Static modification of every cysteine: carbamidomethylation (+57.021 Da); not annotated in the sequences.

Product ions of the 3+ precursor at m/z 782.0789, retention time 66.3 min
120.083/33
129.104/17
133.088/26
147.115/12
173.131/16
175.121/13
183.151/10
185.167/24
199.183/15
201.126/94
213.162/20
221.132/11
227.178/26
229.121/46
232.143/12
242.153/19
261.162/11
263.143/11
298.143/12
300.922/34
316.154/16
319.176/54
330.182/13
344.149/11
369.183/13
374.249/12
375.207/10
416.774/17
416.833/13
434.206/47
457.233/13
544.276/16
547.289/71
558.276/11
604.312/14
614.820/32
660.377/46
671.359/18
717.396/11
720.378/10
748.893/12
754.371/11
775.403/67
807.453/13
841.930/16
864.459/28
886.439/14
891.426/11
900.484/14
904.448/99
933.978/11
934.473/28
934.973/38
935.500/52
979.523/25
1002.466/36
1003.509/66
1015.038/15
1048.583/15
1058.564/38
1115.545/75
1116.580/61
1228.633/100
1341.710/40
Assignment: DLSASAADRDIIIVEDIIDSGR - very high, 99%
Elemental formula: C98H166N28O38
Monoisotopic mass: 2343.1918 Da
Matched intensity: 67%
Protein: Hypoxanthine phosphoribosyltransferase (hpt, A0AAW9K9H2)
Protein's organism: Carnobacterium maltaromaticum
Stretches of unproven order: D1-L2, S5-A6, A7-D8, R9-D10
Labelled peaks: 175.121 -> y1; 185.167 -> int IV-CO; 199.183 -> int II-CO; 201.126 -> a2; 213.162 -> int IV; 227.178 -> int II; 229.121 -> b2; 232.143 -> y2; 298.143 -> b3-H2O; 316.154 -> b3; 319.176 -> y3; 344.149 -> int VED; 369.183 -> b4-H2O; 434.206 -> y4; 457.233 -> int IVED; 547.289 -> y5; 558.276 -> b11^2; 614.820 -> b12^2; 660.377 -> y6; 671.359 -> b13^2; 775.403 -> y7; 807.453 -> y14^2; 886.439 -> y8-H2O; 900.484 -> y16^2; 904.448 -> y8; 979.523 -> y18^2; 1002.466 -> b10; 1003.509 -> y9; 1015.038 -> y19^2; 1058.564 -> y20^2; 1115.545 -> b11; 1228.633 -> b12; 1341.710 -> b13

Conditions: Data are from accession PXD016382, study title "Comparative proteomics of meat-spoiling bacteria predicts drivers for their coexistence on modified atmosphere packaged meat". Recorded for this sample: material: bacterial cells; medium: meat simulation medium; time: exponential growth phase. The digesting enzyme was trypsin. Peptides were fragmented with HCD and the spectra were recorded on Q Exactive HF-X.